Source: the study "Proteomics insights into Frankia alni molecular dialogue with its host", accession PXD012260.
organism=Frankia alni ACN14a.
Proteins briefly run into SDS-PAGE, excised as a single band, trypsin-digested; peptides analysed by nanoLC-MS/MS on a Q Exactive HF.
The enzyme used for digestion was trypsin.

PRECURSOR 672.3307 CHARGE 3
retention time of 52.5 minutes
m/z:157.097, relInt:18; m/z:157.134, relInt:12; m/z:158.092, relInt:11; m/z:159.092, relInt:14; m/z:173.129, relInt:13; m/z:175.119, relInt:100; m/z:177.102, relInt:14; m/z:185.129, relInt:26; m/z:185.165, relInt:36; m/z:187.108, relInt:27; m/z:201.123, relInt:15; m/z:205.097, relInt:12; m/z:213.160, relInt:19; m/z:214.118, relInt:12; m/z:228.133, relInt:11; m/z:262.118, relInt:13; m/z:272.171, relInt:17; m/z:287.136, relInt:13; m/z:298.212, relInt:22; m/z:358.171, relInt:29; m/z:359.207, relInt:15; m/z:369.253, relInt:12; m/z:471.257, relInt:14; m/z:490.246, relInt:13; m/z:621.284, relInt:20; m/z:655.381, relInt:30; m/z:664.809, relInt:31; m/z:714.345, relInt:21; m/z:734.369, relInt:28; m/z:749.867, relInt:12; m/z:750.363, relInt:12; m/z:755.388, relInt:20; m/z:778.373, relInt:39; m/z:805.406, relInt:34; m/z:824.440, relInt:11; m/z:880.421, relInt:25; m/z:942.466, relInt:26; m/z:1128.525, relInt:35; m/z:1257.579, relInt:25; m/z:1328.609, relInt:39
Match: VGVGFGAVAEGEHALMMSPR (confidence 99%)
Modified residues: none
Theoretical neutral mass: 2013.9765 Da
Precursor mass error: -3.1 ppm
Bonds covered: 16 of 19
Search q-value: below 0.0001
Source protein: Endopeptidase IV (Protease IV, signal peptide peptidase) (sppA, Q0RCG7)
Position in protein: 546-565
Species: Frankia alni
Residues the ladder does not order: V1-G2, G4-F5, G11-E12
Marked peaks:
m/z:157.097, relInt:18, label:b2; m/z:157.134, relInt:12, label:int AL-CO; m/z:158.092, relInt:11, label:y1-NH3; m/z:159.092, relInt:14, label:?; m/z:173.129, relInt:13, label:?; m/z:175.119, relInt:100, label:y1; m/z:177.102, relInt:14, label:int GF-CO; m/z:185.129, relInt:26, label:int AL; m/z:185.165, relInt:36, label:?; m/z:187.108, relInt:27, label:?; m/z:201.123, relInt:15, label:?; m/z:205.097, relInt:12, label:int GF; m/z:213.160, relInt:19, label:?; m/z:214.118, relInt:12, label:int GVG; m/z:228.133, relInt:11, label:int GAV; m/z:262.118, relInt:13, label:int GFG; m/z:272.171, relInt:17, label:y2; m/z:287.136, relInt:13, label:?; m/z:298.212, relInt:22, label:?; m/z:358.171, relInt:29, label:?; m/z:359.207, relInt:15, label:y3; m/z:369.253, relInt:12, label:?; m/z:471.257, relInt:14, label:?; m/z:490.246, relInt:13, label:y4; m/z:621.284, relInt:20, label:y5; m/z:655.381, relInt:30, label:?; m/z:664.809, relInt:31, label:y12^2; m/z:714.345, relInt:21, label:y13^2; m/z:734.369, relInt:28, label:y6; m/z:749.867, relInt:12, label:y14^2; m/z:750.363, relInt:12, label:y14^2 isotope; m/z:755.388, relInt:20, label:?; m/z:778.373, relInt:39, label:y15^2; m/z:805.406, relInt:34, label:y7; m/z:824.440, relInt:11, label:?; m/z:880.421, relInt:25, label:y17^2; m/z:942.466, relInt:26, label:y8; m/z:1128.525, relInt:35, label:y10; m/z:1257.579, relInt:25, label:y11; m/z:1328.609, relInt:39, label:y12